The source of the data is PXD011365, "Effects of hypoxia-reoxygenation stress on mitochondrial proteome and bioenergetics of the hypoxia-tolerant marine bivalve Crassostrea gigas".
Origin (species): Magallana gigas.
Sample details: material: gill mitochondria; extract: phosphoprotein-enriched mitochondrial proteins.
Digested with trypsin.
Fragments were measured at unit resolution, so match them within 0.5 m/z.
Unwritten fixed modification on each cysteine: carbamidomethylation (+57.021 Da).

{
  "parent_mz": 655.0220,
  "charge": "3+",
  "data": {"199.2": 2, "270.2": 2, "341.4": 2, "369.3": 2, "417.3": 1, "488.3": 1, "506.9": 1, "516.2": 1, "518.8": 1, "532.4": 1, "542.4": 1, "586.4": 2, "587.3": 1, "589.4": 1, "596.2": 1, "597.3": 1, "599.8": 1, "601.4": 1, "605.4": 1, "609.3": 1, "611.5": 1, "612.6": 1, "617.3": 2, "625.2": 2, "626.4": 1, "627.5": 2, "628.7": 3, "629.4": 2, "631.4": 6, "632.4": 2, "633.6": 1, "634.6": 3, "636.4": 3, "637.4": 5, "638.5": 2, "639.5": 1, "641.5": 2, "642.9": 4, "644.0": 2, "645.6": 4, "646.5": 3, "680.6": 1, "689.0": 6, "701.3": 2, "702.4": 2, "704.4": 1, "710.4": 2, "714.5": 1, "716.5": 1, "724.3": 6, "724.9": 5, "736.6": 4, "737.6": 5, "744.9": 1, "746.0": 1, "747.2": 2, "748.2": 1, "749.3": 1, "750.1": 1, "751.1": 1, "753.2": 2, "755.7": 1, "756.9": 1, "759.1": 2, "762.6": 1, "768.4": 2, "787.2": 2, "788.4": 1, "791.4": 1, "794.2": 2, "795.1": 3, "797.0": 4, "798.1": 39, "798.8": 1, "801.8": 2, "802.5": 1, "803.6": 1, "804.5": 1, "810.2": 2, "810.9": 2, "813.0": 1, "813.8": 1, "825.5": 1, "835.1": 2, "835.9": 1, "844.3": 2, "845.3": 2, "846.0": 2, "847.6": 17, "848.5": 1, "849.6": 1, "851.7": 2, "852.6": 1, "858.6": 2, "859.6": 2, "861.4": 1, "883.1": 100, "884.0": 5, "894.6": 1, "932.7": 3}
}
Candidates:
  VVAVFADPDRYIEDLLK [secure]
Mods: none
Error: -1.0 ppm
Backbone bonds with an ion: 7 of 16
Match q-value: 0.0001
Peak identities: 270.2 [b3] | 631.4 [y10++] | 689.0 [y11++] | 724.3 [y12++] | 798.1 [y13++] | 847.6 [y14++] | 883.1 [y15++] | 932.7 [y16++]